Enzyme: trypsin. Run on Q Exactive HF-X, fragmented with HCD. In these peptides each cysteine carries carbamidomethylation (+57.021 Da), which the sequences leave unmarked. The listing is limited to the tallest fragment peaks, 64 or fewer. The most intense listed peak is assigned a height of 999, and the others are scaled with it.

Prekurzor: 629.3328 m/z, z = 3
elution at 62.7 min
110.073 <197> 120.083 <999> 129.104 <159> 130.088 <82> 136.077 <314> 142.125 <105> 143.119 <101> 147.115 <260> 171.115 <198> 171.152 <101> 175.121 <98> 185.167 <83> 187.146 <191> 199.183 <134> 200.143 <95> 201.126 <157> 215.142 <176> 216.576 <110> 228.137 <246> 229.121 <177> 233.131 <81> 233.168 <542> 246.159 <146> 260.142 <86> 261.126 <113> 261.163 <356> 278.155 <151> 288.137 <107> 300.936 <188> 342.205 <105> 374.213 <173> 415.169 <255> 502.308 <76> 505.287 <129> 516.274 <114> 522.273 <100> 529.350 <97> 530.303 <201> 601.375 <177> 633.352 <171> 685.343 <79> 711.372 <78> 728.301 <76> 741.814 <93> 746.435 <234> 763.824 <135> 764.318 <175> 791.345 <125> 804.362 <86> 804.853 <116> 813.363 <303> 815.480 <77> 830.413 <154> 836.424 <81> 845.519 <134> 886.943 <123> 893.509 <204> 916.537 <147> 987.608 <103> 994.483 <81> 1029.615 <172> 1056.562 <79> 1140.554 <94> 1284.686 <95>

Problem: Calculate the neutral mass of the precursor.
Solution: (m/z − 1.00728) × 3 = 1884.977 Da.

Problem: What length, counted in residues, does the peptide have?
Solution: It contains 15 residues.

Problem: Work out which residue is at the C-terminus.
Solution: The residue is lysine (K).

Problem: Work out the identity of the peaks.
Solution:
147.12  y1
278.16  y2
505.29  y4
633.35  y5
746.44  y6
893.51  y7
1056.56  y8
1284.69  y10
711.37  y11++
836.42  y13++
886.94  y14++
215.14  b2
830.41  b7
1140.55  b9
129.10  y1-H2O
130.09  y1-NH3
261.13  y2-NH3
374.21  y3-NH3
187.15  a2
200.14  int. NL-CO
201.13  int. N(+0.98)L-CO
228.14  int. NL
229.12  int. N(+0.98)L
233.17  int. FL-CO
261.16  int. FL
110.07  imm(H)
120.08  imm(F)
136.08  imm(Y)

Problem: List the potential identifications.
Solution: LTSYHN(+0.98)LYFLQNLMK
Match probability: 98%

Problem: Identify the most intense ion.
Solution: The ion imm(F) accounts for m/z 120.083: the immonium ion of phenylalanine.

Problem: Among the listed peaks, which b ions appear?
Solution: b2, b7 and b9.

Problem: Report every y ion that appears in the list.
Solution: y1, y2, y4, y5, y6, y7, y8, y10, y11, y13 and y14.

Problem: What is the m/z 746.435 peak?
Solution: The signal at m/z 746.435 corresponds to y6, namely the last 6 residues (LQNLMK), charge 1+.